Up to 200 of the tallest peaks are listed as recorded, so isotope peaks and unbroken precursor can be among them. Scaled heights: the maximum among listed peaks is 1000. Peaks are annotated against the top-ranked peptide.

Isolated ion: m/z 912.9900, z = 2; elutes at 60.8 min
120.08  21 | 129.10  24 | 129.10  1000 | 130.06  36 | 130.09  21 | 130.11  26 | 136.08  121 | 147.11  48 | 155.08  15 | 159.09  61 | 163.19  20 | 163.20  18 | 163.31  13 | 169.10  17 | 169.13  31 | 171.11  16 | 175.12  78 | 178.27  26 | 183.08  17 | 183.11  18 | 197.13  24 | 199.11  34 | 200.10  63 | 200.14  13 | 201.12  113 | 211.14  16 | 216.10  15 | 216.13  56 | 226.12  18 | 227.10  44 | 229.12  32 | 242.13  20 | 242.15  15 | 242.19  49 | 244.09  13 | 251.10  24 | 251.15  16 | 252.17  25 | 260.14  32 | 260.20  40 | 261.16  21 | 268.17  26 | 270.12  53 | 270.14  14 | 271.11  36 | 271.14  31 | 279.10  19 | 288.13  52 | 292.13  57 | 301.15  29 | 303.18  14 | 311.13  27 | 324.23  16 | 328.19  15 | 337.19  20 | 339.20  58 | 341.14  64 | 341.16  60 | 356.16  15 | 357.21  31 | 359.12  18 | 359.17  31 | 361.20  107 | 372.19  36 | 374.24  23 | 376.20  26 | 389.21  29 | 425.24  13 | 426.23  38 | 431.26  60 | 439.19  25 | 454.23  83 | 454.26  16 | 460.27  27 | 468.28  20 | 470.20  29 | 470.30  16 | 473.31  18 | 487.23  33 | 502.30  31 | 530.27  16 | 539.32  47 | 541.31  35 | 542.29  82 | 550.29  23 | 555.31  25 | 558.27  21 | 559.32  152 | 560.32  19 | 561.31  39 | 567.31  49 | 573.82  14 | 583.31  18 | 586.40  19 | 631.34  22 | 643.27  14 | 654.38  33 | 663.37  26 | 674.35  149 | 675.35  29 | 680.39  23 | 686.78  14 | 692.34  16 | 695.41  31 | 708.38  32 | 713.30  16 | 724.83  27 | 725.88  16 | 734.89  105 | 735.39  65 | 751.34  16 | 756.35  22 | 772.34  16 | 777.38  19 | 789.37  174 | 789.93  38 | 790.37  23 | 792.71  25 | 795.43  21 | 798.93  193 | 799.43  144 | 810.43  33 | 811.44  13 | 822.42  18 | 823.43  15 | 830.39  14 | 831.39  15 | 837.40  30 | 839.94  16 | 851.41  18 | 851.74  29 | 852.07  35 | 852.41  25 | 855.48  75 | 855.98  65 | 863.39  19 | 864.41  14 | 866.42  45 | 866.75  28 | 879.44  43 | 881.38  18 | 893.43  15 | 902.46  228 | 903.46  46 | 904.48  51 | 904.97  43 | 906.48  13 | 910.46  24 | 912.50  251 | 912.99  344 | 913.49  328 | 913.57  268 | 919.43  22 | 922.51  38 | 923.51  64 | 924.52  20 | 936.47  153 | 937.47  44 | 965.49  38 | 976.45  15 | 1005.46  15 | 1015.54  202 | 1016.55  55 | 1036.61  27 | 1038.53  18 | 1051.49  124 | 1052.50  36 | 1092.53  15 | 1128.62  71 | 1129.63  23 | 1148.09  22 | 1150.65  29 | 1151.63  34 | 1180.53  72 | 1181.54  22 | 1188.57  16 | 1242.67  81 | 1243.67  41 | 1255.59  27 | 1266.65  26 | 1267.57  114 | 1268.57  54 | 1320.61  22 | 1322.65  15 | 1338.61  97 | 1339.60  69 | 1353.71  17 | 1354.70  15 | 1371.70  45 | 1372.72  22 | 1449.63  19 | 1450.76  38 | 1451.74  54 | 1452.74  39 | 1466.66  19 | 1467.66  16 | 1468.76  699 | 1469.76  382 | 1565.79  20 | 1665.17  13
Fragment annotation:
| m/z | ion |
|---|---|
| 129.10 | y1-H2O |
| 1468.76 | y13 |
| 1469.76 | y13 iso1 |
| 912.99 | precursor²⁺ |
| 913.49 | precursor²⁺ iso1 |
| 902.46 | y8 |
| 1015.54 | y9 |
| 798.93 | y14²⁺ |
| 789.37 | y7 |
| 559.32 | y5 |
| 674.35 | y6 |
| 799.43 | y14²⁺ iso1 |
| 201.12 | a2 |
| 734.89 | y13²⁺ |
| 454.23 | internal-PENL |
| 542.29 | y5-NH3 |
| 1242.67 | y11 |
| 855.48 | y15²⁺ |
| 1128.62 | y10 |
| 735.39 | y13²⁺ iso1 |
| 855.98 | y15²⁺ iso1 |
| 341.14 | internal-PEN |
| 923.51 | b8 |
| 431.26 | y4 |
| 339.20 | b3-H2O |
| 1016.55 | y9 iso1 |
| 1451.74 | b13 |
| 904.48 | precursor-NH3²⁺ |
| 242.19 | y2-H2O |
| 567.31 | b10-H2O²⁺ |
| 147.11 | y1 |
| 903.46 | y8 iso1 |
| 1371.70 | y12 |
| 227.10 | internal-PE |
| 904.97 | precursor-NH3²⁺ iso1 |
| 1243.67 | y11 iso1 |
| 260.20 | y2 |
| 1452.74 | b13 iso1 |
| 1450.76 | y13-H2O |
| 789.93 | y14-H2O²⁺ |
| 1151.63 | b10 |
| 199.11 | internal-PE-CO |
| 810.43 | b7 |
| 229.12 | b2 |
| 357.21 | b3 |
| 675.35 | y6 iso1 |
| 1036.61 | b9 |
| 130.11 | y1-H2O iso1 |
| 1266.65 | b11 |
| 555.31 | a5 |
| 1129.63 | y10 iso1 |
| 374.24 | y3 |
| 790.37 | y7 iso1 |
| 680.39 | internal-PENLLL |
| 1372.72 | y12 iso1 |
| 130.09 | y1-NH3 |
| 1565.79 | b14 |
| 924.52 | b8 iso1 |
| 468.28 | internal-LKPE |
| 560.32 | y5 iso1 |
| 359.12 | internal-DDQ |
| 583.31 | b5 |
| 1353.71 | y12-H2O |
| 454.26 | b4 |
| 772.34 | y7-NH3 |
| 725.88 | y13-H2O²⁺ |
| 839.94 | b15²⁺ |
| 216.10 | internal-EN-CO |
| 811.44 | b7 iso1 |
| 244.09 | internal-EN |
Best hit: DLKPENLLLDDQGNLK
Match confidence: 99%
Monoisotopic mass: 1823.9629 Da | Precursor error: +1.4 ppm | Matched intensity: 59% | Bonds covered: 15 of 15 | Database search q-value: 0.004

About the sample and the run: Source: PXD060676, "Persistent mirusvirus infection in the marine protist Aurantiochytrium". Sample details: organism: Aurantiochytrium limacinum; strain: ATCC MYA-1381. The proteins were cleaved with trypsin. The mass spectrometer used was Orbitrap Fusion Lumos, with HCD as the fragmentation method.